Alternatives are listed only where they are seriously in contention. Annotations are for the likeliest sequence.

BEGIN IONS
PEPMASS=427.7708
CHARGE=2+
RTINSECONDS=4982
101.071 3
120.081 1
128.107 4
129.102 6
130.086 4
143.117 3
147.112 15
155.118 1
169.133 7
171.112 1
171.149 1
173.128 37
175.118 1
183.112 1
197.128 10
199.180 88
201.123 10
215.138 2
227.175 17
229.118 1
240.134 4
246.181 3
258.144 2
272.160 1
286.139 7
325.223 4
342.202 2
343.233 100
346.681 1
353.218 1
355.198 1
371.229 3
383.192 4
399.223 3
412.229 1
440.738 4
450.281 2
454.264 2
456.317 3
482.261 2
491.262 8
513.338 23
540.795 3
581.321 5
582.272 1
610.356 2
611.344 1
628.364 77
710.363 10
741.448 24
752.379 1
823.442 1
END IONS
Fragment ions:
147.11: y1
246.18: y2
343.23: y3
456.32: y4
513.34: y5
628.36: y6
741.45: y7
371.23: y7^2
227.18: b2
342.20: b3
399.22: b4
129.10: y1-H2O
130.09: y1-NH3
325.22: y3-H2O
610.36: y6-H2O
611.34: y6-NH3
199.18: a2
143.12: internal GI-CO
169.13: internal PV-CO
171.11: internal GI
197.13: internal PV
229.12: internal LD
286.14: internal LDG
383.19: internal DGIP
Ranking:
#1 LLDGIPVK: high
Modified residues: none | Calculated monoisotopic mass: 853.5273 Da | Mass error: -0.3 ppm | Share of listed intensity explained: 78% | Backbone bonds with an ion: 7 of 7 | Neutral mass: 853.527 Da | Order taken from the database: none
Another precursor seems to contribute: TVVTGIEMFRK (3+, m/z 427.57): b2 201.12, y3 450.28, y4 581.32, y5 710.36, y6 823.44

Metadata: Proteolysis: trypsin. MS instrument: Orbitrap Fusion.